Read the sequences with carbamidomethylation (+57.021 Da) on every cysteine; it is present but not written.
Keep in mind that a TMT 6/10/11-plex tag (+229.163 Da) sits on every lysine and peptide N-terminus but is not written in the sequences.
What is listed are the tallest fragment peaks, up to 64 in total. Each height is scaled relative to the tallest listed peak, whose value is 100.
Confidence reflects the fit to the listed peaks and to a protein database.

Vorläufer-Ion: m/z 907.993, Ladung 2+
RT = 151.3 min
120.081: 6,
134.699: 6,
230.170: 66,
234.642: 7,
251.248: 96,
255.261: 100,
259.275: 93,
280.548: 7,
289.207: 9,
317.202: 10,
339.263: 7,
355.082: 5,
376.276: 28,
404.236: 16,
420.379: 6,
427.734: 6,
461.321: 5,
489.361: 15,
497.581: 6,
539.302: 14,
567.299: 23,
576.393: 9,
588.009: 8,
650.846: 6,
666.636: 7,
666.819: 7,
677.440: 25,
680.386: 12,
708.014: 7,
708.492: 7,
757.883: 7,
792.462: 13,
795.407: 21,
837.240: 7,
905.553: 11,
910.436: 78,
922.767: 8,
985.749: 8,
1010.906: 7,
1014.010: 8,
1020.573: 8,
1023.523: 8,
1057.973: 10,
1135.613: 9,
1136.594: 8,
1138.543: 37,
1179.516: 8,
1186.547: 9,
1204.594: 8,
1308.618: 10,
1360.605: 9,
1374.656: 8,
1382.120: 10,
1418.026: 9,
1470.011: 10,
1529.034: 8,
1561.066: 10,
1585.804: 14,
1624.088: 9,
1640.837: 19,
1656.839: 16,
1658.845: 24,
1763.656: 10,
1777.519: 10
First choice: SSYLDDIDTSLK (0.99)
Formula: C74[13C]8H133N15[15N]2O28
Calculated monoisotopic mass: 1813.9715 Da
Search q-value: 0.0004
Protein match: Fused (MGAL_10B022898, A0A8B6E5F5)
Protein positions: 1249-1260
Order not fixed by the main ion series: none
Ions assigned: 230.170 is cleaved tag, 289.207 is a1, 317.202 is b1, 376.276 is y1, 404.236 is b2, 489.361 is y2, 539.302 is a3, 567.299 is b3, 576.393 is y3, 677.440 is y4, 680.386 is b4, 792.462 is y5, 795.407 is b5, 905.553 is y6, 910.436 is b6, 1020.573 is y7, 1023.523 is b7, 1135.613 is y8, 1138.543 is b8, 1308.618 is b10-H2O

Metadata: Taxonomy: Mytilus galloprovincialis. Recorded for this sample: run type: fraction series; material: gills; mixed conditions: control, solvent control (acetone) and TDCPP 10 µg/L at 7 and 28 days; extract: high pH reversed-phase peptide fraction; fraction: fraction 3. The sample was digested using trypsin. Acquired on LTQ Orbitrap Elite.